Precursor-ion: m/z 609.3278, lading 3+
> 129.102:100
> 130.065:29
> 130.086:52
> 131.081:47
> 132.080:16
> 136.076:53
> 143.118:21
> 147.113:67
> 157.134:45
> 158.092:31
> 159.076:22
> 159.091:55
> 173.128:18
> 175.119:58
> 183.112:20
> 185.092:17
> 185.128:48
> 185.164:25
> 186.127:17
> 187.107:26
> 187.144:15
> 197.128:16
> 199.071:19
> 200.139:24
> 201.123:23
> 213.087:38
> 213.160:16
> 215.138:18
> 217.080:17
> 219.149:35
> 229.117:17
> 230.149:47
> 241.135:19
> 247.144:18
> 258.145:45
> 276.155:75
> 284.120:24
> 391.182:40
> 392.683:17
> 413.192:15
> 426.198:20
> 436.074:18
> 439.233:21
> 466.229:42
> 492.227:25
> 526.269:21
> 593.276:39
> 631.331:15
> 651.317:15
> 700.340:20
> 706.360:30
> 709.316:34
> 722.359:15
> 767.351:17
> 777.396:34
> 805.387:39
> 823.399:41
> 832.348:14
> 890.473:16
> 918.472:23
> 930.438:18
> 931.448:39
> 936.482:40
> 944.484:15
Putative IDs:
1. KYFPDATILALTTN[Deamidated]EK, probability 90%
Mods: deamidation on N14 | Molecular formula: C84H132N18O27 | Calculated mass: 1824.9509 Da | Precursor error: +5.8 ppm | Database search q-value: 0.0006 | Protein's organism: Escherichia coli | Observed mass: 1824.962 Da | Residues the ladder does not order: K1-F3, P4-D5
Explained peaks:
129.102: y1-H2O
130.086: y1-NH3
136.076: immonium Y
147.113: y1
258.145: y2-H2O
276.155: y2
391.182: y3
439.233: b3
492.227: y4
593.276: y5
651.317: b5
706.360: y6
722.359: b6
777.396: y7
805.387: b7-H2O
823.399: b7
890.473: y8
918.472: b8-H2O
936.482: b8

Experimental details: The sample is from Escherichia coli. The proteins underwent trypsin digestion. Setup: Q Exactive, HCD.